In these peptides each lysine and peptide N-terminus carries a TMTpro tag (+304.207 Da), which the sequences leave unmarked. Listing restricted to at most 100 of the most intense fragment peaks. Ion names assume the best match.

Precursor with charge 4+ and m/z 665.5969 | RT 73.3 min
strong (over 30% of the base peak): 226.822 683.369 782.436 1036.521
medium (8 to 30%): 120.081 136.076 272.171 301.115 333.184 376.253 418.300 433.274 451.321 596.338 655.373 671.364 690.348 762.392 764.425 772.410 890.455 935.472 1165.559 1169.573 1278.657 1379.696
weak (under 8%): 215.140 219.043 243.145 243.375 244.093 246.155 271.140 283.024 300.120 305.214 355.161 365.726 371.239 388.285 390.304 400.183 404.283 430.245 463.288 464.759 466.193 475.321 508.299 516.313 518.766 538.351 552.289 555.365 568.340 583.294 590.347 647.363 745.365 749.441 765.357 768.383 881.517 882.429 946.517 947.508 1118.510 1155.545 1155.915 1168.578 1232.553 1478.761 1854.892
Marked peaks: y2 +PR = 272.171, y3 +V = 371.239, y4 +H = 508.299, y5 +Y = 671.364, y6 +T = 772.410, y7 +Y = 935.472, y8 +T = 1036.521, y8 2+ = 518.766, y9 +E = 1165.559, y9 2+ = 583.294, y10 +L = 1278.657, y11 +T = 1379.696, y11 2+ = 690.348, y12 +V = 1478.761, b1 +A = 376.253, b2 +G = 433.274, b3 +Y = 596.338, b4 +S = 683.369, b5 +V = 782.436, b6 +V = 881.517, b5-H2O = 764.425, a3 = 568.340, a4 = 655.373, int. TL = 215.140, int. NE = 244.093, int. VGN = 271.140, int. GNE = 301.115, int. VGNE = 400.183, Imm-Y = 136.076, tag ion = 305.214
Candidate peptides: {"AGYSVVGNEVTLETYTYHVPR": "almost certain, 99%"}
Modifications: only the fixed ones; Theoretical neutral mass: 2658.3614 Da; Error: -1.1 ppm; Intensity explained: 54%; Species: Bdellovibrio bacteriovorus

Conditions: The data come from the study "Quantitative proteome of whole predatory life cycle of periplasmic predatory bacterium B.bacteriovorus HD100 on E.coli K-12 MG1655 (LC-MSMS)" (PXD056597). The biological source of the sample is Bdellovibrio bacteriovorus HD100. Conditions of this sample: strain: HD100 and K-12 MG1655; material: cell pellet; genotype: wild type; medium: Ca/HEPES buffer. Digestion: trypsin. MS used: Orbitrap Fusion Lumos.